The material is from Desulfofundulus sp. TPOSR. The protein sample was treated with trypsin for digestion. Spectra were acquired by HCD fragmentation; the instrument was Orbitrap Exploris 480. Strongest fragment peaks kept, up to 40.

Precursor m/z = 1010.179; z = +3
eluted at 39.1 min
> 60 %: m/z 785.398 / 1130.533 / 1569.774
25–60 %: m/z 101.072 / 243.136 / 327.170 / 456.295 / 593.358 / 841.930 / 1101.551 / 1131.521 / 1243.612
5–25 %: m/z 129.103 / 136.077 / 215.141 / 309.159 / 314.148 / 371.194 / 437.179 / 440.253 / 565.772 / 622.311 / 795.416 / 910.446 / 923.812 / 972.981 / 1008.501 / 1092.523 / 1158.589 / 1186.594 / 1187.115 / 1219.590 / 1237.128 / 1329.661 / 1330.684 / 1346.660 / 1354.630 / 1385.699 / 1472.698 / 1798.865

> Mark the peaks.
456.295 y4, 593.358 y5, 795.416 y7, 910.446 y8, 1130.533 y10, 565.772 y10 2+, 1243.612 y11, 622.311 y11 2+, 1569.774 y14, 785.398 y14 2+, 841.930 y15 2+, 972.981 y17 2+, 1008.501 y18 2+, 1101.551 y20 2+, 1186.594 y22 2+, 1237.128 y23 2+, 1329.661 y25 2+, 243.136 b2, 371.194 b3, 1346.660 b13, 1354.630 y12-NH3, 215.141 a2, 309.159 internal PTQ-H2O, 314.148 internal QGQ, 327.170 internal PTQ, 437.179 internal SDHP, 440.253 internal LPTQ, 101.072 Q immonium, 136.077 Y immonium

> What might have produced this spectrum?
#1 LEQGQTGLSVAFDLPTQIGYDSDHPLAR | near certain, 99%

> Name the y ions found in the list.
y4, y5, y7, y8, y10, y11, y14, y15, y17, y18, y20, y22, y23 and y25.